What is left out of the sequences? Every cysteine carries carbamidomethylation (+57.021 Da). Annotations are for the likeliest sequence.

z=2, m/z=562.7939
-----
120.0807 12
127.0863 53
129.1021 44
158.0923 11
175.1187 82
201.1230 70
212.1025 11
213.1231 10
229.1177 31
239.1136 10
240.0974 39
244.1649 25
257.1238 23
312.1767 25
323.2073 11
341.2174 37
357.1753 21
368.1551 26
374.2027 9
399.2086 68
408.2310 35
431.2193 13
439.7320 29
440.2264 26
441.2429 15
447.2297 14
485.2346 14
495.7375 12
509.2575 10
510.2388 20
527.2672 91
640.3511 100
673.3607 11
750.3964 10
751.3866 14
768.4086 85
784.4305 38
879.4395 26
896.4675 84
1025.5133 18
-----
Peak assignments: 158.0923: y1-NH3, 175.1187: y1, 201.1230: a2, 229.1177: b2, 257.1238: QQ internal, 312.1767: y2, 357.1753: b3, 399.2086: y3, 439.7320: y7-H2O^2, 440.2264: y7-NH3^2, 485.2346: b4, 509.2575: y4-H2O, 510.2388: y4-NH3, 527.2672: y4, 640.3511: y5, 750.3964: y6-H2O, 751.3866: y6-NH3, 768.4086: y6, 879.4395: y7-NH3, 896.4675: y7, 1025.5133: y8
Proposed peptide: VEQQIQSHR [0.99]
Mods: none; Molecular formula: C46H77N17O16; Mass error: -0.2 ppm; Explained intensity: 67%; Cleavages seen: 8 of 8; From protein: Kinesin-1 heavy chain (KIF5B, P33176); Order taken from the database: none

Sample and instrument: Taxon: Homo sapiens. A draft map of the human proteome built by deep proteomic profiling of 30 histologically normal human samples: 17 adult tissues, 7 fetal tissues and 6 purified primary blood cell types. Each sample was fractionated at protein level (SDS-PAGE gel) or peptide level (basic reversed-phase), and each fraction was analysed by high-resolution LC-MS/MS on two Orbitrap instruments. The sample: clinical group: histologically normal; time: fetal; material: placenta; extract: basic reversed-phase peptide fractionation; method: basic reversed-phase fractionation, LTQ Orbitrap Elite; fraction: 04. The experiment used HCD for fragmentation.